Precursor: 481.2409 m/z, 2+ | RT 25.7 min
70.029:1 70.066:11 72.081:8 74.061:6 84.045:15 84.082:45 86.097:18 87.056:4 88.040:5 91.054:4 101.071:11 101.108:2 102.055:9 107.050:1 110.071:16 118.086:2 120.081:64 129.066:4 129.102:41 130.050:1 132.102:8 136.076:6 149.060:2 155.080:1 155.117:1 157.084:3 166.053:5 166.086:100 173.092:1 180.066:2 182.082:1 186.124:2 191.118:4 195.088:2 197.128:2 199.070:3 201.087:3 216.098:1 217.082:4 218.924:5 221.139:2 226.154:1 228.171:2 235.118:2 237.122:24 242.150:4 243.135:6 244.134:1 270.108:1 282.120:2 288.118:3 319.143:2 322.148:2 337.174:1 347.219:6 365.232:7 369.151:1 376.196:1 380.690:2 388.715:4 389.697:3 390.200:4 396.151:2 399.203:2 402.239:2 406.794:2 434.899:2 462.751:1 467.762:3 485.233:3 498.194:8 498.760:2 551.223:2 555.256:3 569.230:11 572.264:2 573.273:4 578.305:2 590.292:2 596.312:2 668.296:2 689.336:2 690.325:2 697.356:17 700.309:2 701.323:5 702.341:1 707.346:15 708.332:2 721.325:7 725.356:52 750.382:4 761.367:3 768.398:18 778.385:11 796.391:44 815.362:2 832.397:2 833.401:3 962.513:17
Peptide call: KVHGSSEAF
Estimated probability: 95%
Error: +0.8 ppm
Intensity explained: 63%
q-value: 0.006
Observed mass: 960.467 Da
Order taken from the database: K1-V2, G4-S6
Peak labels: 72.08 [V immonium]; 84.05 [E-H2O immonium]; 84.08 [K-NH3 immonium]; 101.11 [a1]; 102.06 [E immonium]; 110.07 [H immonium]; 120.08 [F immonium]; 166.09 [y1]; 173.09 [internal-EA-CO]; 195.09 [internal-HG]; 199.07 [internal-SE-H2O]; 201.09 [internal-EA]; 217.08 [internal-SE]; 228.17 [b2]; 237.12 [y2]; 270.11 [internal-SEA-H2O]; 282.12 [internal-HGS]; 288.12 [internal-SEA]; 347.22 [b3-H2O]; 365.23 [b3]; 369.15 [internal-HGSS]; 389.70 [b8-H2O++]; 578.31 [b6-H2O]; 596.31 [b6]; 697.36 [a7]; 707.35 [b7-H2O]; 708.33 [b7-NH3]; 725.36 [b7]; 768.40 [a8]; 778.39 [b8-H2O]; 796.39 [b8]; 815.36 [y8-H2O]

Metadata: Taxon: Homo sapiens. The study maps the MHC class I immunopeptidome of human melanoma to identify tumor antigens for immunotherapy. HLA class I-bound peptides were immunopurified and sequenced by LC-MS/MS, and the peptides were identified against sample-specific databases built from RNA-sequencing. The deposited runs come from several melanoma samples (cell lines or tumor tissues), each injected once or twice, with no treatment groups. The sample: extract: MHC class I immunoprecipitated peptides. The peptides were measured without protease digestion. Mass spectrometer: orbitrap.